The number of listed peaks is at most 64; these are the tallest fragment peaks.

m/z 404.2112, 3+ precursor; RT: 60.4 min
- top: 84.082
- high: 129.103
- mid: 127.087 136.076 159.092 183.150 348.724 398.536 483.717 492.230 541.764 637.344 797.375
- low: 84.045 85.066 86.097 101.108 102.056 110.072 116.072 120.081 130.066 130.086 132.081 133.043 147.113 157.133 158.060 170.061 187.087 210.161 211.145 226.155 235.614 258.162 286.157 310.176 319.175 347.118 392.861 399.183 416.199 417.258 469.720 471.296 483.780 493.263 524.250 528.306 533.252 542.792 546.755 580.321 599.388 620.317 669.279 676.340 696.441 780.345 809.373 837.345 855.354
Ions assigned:
147.11	y1
417.26	y3
580.32	y4
637.34	y5
319.18	y5^2
797.38	y6
492.23	y7^2
541.76	y8^2
129.10	y1-18
130.09	y1-17
620.32	y5-17
780.35	y6-17
483.72	y7-17^2
533.25	y8-17^2
210.16	b2-18
211.15	b2-17
524.25	b8-17^2
101.11	a1
398.54	precursor-17^3
84.08	imm K-17
133.04	imm C(cam)
136.08	imm Y
159.09	imm W
ID: KVWC[Carbamidomethyl]GYRNK (firm)
Modified residues: carbamidomethylation on C4 | Formula: C54H83N17O13S | Calculated mass: 1209.6077 Da | Mass error: +3.4 ppm | Cleavages seen: 7 of 8 | Organism: Homo sapiens

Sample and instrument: Origin (species): Homo sapiens. Sample details: material: glioblastoma cell line cells. Fragmentation technique: HCD.